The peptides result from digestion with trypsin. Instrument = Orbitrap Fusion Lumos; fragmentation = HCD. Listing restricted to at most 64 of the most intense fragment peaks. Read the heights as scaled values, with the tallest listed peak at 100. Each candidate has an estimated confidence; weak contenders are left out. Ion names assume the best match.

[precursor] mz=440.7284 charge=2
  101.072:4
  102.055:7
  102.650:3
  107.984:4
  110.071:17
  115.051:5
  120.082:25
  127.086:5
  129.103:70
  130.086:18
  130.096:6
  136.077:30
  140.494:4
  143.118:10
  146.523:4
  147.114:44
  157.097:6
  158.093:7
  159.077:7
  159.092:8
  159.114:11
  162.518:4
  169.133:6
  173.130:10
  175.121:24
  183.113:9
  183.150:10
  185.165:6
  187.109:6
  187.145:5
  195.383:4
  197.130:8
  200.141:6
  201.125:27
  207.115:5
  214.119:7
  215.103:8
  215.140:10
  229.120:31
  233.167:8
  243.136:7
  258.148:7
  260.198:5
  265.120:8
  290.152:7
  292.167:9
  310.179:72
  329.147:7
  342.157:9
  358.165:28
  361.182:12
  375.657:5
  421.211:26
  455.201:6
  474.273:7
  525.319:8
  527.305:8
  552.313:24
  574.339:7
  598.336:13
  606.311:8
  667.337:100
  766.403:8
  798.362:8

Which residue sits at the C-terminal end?
K (lysine).

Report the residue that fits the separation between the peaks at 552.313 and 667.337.
The gap is 115.024, which matches aspartate (D), residue mass 115.027.

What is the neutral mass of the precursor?
It comes to 879.442 Da, via (m/z − 1.00728) × 2.

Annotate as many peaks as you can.
147.114 y1 +K, 310.179 y2 +Y, 552.313 y4 +IE, 667.337 y5 +D, 766.403 y6 +V, 115.051 b2 +GG, 214.119 b3 +V, 329.147 b4 +D, 129.103 y1-H2O, 130.086 y1-NH3, 292.167 y2-H2O, 421.211 y3-H2O, 358.165 internal DIE, 102.055 imm(E), 136.077 imm(Y)

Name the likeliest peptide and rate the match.
GGVDIEYK, firm, 98%